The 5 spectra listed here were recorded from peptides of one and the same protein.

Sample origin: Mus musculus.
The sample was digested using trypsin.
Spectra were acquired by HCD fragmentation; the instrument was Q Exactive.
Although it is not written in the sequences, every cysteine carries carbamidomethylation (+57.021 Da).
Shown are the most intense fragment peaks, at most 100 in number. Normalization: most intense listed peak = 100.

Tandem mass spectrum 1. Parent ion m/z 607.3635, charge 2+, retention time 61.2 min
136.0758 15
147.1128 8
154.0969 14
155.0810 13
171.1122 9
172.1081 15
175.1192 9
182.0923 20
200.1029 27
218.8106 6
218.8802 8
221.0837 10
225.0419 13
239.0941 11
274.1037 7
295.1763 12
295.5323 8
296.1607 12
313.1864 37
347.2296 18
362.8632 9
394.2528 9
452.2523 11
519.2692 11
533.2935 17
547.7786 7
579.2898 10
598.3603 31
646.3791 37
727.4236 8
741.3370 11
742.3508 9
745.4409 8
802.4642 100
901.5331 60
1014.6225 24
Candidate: QAIVGVLGESLK - 99%
Peak annotations: 147.11 = y1; 347.23 = y3; 533.29 = y5; 646.38 = y6; 745.44 = y7; 802.46 = y8; 901.53 = y9; 1014.62 = y10; 200.10 = b2; 313.19 = b3; 727.42 = y7-H2O; 182.09 = b2-H2O; 295.18 = b3-H2O; 296.16 = b3-NH3; 452.25 = b5-NH3; 172.11 = a2; 598.36 = prec-H2O 2+; 171.11 = internal LG; 274.10 = internal GES

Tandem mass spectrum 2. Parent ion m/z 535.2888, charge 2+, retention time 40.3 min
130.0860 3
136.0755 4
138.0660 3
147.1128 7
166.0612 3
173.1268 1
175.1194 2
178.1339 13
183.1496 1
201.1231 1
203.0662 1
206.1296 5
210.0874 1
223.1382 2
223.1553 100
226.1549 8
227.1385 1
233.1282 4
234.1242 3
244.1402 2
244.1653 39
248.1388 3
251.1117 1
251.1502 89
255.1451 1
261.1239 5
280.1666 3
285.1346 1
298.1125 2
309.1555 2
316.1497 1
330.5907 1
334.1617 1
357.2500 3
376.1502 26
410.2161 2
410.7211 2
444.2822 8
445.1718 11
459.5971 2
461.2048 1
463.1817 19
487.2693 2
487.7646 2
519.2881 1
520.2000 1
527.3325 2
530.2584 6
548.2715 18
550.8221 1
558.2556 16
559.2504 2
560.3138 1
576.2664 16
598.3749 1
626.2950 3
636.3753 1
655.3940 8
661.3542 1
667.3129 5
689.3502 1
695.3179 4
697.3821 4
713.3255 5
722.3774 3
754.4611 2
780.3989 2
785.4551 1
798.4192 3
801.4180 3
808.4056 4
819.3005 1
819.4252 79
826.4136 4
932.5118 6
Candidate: HLPYDSLPK - 99%
Peak annotations: 147.11 = y1; 244.17 = y2; 357.25 = y3; 444.28 = y4; 722.38 = y6; 819.43 = y7; 410.22 = y7 2+; 932.51 = y8; 251.15 = b2; 626.30 = b5; 713.33 = b6; 826.41 = b7; 130.09 = y1-NH3; 226.15 = y2-H2O; 227.14 = y2-NH3; 801.42 = y7-H2O; 695.32 = b6-H2O; 808.41 = b7-H2O; 223.16 = a2; 798.42 = a7; 173.13 = internal SL-CO; 201.12 = internal SL; 203.07 = internal DS; 233.13 = internal PY-CO; 261.12 = internal PY; 316.15 = internal DSL; 376.15 = internal PYD; 463.18 = internal PYDS; 576.27 = internal PYDSL; 136.08 = imm Y

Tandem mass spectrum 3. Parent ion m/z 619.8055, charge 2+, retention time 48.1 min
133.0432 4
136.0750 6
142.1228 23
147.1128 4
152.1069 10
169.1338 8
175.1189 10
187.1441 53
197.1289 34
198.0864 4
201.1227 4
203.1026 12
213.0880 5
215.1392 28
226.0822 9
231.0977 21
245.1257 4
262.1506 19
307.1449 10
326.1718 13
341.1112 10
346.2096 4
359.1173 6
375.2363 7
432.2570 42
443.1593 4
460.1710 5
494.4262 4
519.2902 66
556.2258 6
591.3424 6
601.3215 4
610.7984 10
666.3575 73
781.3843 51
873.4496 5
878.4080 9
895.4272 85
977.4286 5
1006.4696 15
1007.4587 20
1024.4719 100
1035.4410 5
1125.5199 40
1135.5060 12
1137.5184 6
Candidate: LTENDFSGLSR - 99%
Peak annotations: 175.12 = y1; 262.15 = y2; 375.24 = y3; 432.26 = y4; 519.29 = y5; 666.36 = y6; 781.38 = y7; 895.43 = y8; 1024.47 = y9; 1125.52 = y10; 215.14 = b2; 245.13 = y2-NH3; 878.41 = y8-NH3; 1006.47 = y9-H2O; 197.13 = b2-H2O; 326.17 = b3-H2O; 556.23 = b5-NH3; 187.14 = a2; 610.80 = prec-H2O 2+; 201.12 = internal LS; 203.10 = internal TE-CO; 213.09 = internal TE-H2O; 231.10 = internal TE; 341.11 = internal END-H2O; 359.12 = internal END; 460.17 = internal TEND

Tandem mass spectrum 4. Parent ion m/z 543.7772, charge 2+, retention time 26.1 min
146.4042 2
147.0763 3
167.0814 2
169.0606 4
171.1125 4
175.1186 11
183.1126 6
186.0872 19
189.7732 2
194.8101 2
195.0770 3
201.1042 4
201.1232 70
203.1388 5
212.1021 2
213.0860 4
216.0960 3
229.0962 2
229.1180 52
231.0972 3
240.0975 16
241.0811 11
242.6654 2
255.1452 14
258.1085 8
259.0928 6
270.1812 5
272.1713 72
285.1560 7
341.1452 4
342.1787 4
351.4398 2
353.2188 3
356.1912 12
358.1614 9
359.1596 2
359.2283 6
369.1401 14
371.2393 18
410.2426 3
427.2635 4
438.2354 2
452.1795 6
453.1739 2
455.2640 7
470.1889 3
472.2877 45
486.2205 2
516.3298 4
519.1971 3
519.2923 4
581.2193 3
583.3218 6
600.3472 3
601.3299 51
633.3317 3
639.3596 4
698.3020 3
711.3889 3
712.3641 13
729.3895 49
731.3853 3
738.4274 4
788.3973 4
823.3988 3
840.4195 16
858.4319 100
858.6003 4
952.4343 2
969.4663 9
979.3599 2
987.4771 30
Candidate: VEEQETVPR - 99%
Peak annotations: 175.12 = y1; 272.17 = y2; 371.24 = y3; 472.29 = y4; 601.33 = y5; 729.39 = y6; 858.43 = y7; 987.48 = y8; 229.12 = b2; 358.16 = b3; 486.22 = b4; 255.15 = y2-NH3; 455.26 = y4-NH3; 583.32 = y5-H2O; 712.36 = y6-NH3; 356.19 = y6-H2O 2+; 840.42 = y7-H2O; 969.47 = y8-H2O; 698.30 = b6-H2O; 201.12 = a2; 213.09 = internal ET-H2O; 231.10 = internal ET; 240.10 = internal EQ-H2O; 241.08 = internal EE-H2O; 258.11 = internal EQ; 259.09 = internal EE

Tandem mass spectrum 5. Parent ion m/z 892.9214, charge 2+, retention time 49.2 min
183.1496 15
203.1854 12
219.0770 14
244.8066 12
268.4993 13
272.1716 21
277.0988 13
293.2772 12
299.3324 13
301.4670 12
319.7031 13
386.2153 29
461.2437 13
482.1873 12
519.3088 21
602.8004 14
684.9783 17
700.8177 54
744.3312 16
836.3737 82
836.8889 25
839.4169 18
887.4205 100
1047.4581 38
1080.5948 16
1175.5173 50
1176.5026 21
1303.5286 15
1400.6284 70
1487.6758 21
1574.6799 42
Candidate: IPSSPQQCPLCMNPR - 99%
Peak annotations: 272.17 = y2; 386.22 = y3; 887.42 = y7; 1047.46 = y8; 1175.52 = y9; 1400.63 = y11; 700.82 = y11 2+; 1487.68 = y12; 744.33 = y12 2+; 1574.68 = y13; 836.37 = y14 2+; 183.15 = a2

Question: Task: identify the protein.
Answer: Immunoglobulin superfamily member 10 (Igsf10, Q3V1M1).